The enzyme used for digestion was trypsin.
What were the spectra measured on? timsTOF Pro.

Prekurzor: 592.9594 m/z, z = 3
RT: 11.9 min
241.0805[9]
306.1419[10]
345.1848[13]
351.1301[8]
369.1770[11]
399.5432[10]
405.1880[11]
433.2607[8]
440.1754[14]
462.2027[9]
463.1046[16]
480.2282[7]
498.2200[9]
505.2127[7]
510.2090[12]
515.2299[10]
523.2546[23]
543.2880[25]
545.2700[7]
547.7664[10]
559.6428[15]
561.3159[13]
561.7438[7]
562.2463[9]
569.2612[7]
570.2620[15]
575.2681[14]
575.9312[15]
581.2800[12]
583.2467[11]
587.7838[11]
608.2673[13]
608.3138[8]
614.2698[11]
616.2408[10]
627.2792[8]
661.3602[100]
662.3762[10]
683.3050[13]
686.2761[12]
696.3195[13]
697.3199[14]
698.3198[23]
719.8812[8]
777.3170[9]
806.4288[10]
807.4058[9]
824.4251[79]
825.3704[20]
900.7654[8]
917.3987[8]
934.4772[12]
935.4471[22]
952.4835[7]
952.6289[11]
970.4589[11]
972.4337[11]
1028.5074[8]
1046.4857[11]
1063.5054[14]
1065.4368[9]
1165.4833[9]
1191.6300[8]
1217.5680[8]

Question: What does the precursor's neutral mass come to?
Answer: In daltons, 1775.856, from (m/z − 1.00728) × 3.

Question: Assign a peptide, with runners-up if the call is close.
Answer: {"(pyro)-QKEEAQQQYTQAVSR": "probable"}

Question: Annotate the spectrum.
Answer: {"y6+": 661.3602, "y7+": 824.4251, "y8+": 952.4835, "b3+": 369.1770, "b4+": 498.2200, "b5+": 569.2612, "b6+": 697.3199, "b7+": 825.3704, "y5-NH3+": 543.2880, "y7-NH3+": 807.4058, "y8-H2O+": 934.4772, "y8-NH3+": 935.4471, "y9-NH3+": 1063.5054, "y12-NH3++": 696.3195}